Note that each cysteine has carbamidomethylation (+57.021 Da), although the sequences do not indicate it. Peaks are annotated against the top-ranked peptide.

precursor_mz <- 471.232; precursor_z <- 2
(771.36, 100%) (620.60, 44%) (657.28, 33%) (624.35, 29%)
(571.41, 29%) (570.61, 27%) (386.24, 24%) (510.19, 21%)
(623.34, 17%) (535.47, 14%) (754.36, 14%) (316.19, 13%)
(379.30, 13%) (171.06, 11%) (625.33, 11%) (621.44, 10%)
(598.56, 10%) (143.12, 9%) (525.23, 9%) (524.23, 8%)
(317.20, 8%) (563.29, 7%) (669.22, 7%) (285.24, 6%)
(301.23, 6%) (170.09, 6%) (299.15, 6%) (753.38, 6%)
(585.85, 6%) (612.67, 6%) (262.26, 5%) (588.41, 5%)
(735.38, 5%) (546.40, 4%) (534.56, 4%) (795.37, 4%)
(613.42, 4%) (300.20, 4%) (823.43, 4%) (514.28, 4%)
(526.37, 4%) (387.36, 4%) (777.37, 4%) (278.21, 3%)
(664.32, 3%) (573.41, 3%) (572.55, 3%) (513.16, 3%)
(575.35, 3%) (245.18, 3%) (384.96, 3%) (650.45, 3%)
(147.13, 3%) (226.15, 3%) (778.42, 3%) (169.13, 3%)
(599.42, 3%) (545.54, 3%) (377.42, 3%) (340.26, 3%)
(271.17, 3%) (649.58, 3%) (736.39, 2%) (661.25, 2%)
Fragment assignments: a2 143.12; y1 147.13; b2 171.06; y2 278.21; b3 285.24; y3 379.30; y6²⁺ 386.24; y4 510.19; b5 563.29; y5 657.28; b6 664.32; y6-H2O 753.38; y6-NH3 754.36; y6 771.36; b7-H2O 777.37; b7 795.37
Candidate sequences: {"GLNFMTMK": "high, 99%"}
Matched intensity: 42%
Species: Bdellovibrio bacteriovorus
Measured neutral mass: 940.449 Da
Order taken from the database: G1-L2

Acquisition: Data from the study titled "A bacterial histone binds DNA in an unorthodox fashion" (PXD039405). The study tests whether the histone-fold protein Bd0055 is an abundant chromatin component in the predatory bacterium Bdellovibrio bacteriovorus. Label-free proteomics was done on whole cell extracts of attack-phase cells and on sucrose-gradient fractions (soluble top fraction versus nucleoid fraction) to measure protein abundance and nucleoid enrichment. This deposit holds whole cell extract runs and top-fraction runs, each in duplicate. Sample conditions: organism: Bdellovibrio bacteriovorus; material: cells; extract: sucrose gradient top fraction (soluble cytosolic proteins); method: LTQ Orbitrap Velos, CID, 120 min stepped gradient. The sample was digested using trypsin. Fragmentation: CID. Fragment masses are of low resolution, good to about 0.5 m/z.